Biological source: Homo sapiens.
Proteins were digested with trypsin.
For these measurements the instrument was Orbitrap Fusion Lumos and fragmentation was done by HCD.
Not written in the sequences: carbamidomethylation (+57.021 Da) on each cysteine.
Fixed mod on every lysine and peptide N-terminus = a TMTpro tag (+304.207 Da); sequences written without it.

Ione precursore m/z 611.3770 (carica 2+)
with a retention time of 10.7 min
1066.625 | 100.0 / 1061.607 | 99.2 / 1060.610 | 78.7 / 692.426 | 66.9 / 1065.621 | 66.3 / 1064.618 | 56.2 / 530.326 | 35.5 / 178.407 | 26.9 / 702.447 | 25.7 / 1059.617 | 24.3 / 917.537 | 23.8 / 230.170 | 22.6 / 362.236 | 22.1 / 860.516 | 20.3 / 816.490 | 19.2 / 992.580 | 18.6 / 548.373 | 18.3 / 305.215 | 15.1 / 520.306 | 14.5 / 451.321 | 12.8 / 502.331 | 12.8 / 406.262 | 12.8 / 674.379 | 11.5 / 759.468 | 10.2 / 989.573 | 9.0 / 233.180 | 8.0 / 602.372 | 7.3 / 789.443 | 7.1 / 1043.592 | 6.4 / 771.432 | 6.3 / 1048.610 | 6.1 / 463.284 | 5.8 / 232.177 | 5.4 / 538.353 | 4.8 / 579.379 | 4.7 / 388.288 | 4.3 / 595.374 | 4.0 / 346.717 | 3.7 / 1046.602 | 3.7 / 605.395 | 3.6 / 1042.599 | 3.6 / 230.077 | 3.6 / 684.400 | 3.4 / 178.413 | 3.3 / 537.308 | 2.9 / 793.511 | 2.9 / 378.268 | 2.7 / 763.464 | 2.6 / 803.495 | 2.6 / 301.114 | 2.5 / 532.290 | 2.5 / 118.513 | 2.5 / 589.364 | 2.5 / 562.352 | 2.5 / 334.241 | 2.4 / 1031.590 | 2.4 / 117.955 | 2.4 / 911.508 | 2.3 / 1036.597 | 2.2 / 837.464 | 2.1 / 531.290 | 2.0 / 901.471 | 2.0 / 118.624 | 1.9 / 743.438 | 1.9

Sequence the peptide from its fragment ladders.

A neutral mass of 1220.739 Da follows from the precursor at m/z 611.3770 with charge 2+.

y series | from C-terminus | start H2O + H+ (19.018):
y1 451.321: +432.303 = K(+304.21)
y2 548.373: +97.052 = P
y3 605.395: +57.022 = G
y4 702.447: +97.052 = P
y5 759.468: +57.021 = G
y6 816.490: +57.022 = G
Gap from the last y ion to MH+: 405.26 = T with the terminal +304.21

Series: b; read from: N-terminus; start: a proton (1.007):
b1 406.262: +405.255 = T with the terminal +304.21
b2 463.284: +57.022 = G
b3 520.306: +57.022 = G
b5 674.379: +154.073 = a gap that may be G + P (this step gives no order)
b6 771.432: +97.053 = P
The whole peptide (MH+ - H2O) lies 432.30 above the last b ion, matching K(+304.21)

The match is the peptide TGGPGPK. Its calculated mass is 1220.737 Da.

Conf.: almost certain
Explained peaks: 305.215 is intact tag, 378.268 is a1, 406.262 is b1, 451.321 is y1, 463.284 is b2, 520.306 is b3, 548.373 is y2, 602.372 is prec-18^2, 605.395 is y3, 674.379 is b5, 702.447 is y4, 743.438 is a6, 759.468 is y5, 771.432 is b6, 816.490 is y6